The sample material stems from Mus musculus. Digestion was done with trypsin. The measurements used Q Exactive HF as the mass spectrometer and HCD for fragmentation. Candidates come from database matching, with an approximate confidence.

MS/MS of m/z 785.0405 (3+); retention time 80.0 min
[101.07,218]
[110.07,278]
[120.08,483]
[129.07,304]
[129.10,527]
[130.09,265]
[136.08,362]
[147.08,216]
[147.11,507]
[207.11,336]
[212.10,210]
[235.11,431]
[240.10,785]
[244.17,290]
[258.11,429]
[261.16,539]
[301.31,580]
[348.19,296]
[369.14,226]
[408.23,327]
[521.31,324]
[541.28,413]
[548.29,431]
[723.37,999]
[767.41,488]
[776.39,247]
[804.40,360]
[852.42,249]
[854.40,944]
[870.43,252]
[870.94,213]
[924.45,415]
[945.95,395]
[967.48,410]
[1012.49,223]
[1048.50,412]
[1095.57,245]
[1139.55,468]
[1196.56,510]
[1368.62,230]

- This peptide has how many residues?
  Length: 21 residues.

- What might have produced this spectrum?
  EQEQVRATSQGGDLMSDLFNK - 0.99

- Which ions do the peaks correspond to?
  147.11 -> y1; 261.16 -> y2; 408.23 -> y3; 521.31 -> y4; 723.37 -> y6; 854.40 -> y7; 967.48 -> y8; 1139.55 -> y10; 1196.56 -> y11; 870.43 -> y16^2; 1048.50 -> y19^2; 258.11 -> b2; 129.10 -> y1-H2O; 130.09 -> y1-NH3; 240.10 -> b2-H2O; 369.14 -> b3-H2O; 924.45 -> b8-H2O; 1368.62 -> b13-H2O; 101.07 -> imm. Q; 120.08 -> imm. F

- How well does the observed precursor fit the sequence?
  Expected m/z 785.0411; deviation -0.8 ppm.

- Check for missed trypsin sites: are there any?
  No cut occurred after R6, so the count is 1.

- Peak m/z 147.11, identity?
  The peak at m/z 147.11 belongs to y1, i.e. the last residue (K), charge 1+.

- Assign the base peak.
  That's y6 at m/z 723.37, in other words the last 6 residues (SDLFNK), charge 1+.